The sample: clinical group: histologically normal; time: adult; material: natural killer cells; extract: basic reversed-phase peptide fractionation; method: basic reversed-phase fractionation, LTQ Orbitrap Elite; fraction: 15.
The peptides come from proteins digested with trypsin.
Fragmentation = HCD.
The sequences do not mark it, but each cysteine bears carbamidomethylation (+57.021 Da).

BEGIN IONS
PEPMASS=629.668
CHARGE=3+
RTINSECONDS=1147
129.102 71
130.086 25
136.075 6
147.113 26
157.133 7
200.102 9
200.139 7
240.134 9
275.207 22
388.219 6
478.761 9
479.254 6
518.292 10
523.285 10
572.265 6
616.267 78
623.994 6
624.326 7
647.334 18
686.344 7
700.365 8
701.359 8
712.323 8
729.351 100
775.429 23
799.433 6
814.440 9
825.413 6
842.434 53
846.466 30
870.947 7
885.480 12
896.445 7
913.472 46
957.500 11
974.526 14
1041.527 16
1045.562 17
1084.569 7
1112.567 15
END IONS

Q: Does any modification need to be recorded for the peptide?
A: Yes, carbamylation on the N-terminus.

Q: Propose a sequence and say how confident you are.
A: [Carbamyl]-ASREEILAQAKENEKK
Confidence: very high, 99%

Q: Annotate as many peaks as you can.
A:
mz,ion
129.102,y1-H2O
130.086,y1-NH3
147.113,y1
200.102,internal AQ
200.139,internal AK
275.207,y2
388.219,y6++
478.761,y8-H2O++
479.254,y8-NH3++
518.292,y4
523.285,y9++
616.267,b5
623.994,prec-NH3+++
624.326,prec-NH3+++ isotope
647.334,y5
701.359,a6
712.323,b6-NH3
729.351,b6
775.429,y6
814.440,a7
825.413,b7-NH3
842.434,b7
846.466,y7
870.947,b15++
885.480,a8
896.445,b8-NH3
913.472,b8
957.500,y8-NH3
974.526,y8
1041.527,b9
1045.562,y9
1084.569,a10
1112.567,b10

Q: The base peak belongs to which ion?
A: The ion observed at m/z 729.351 is b6. It represents the first 6 residues (ASREEI), charge 1+.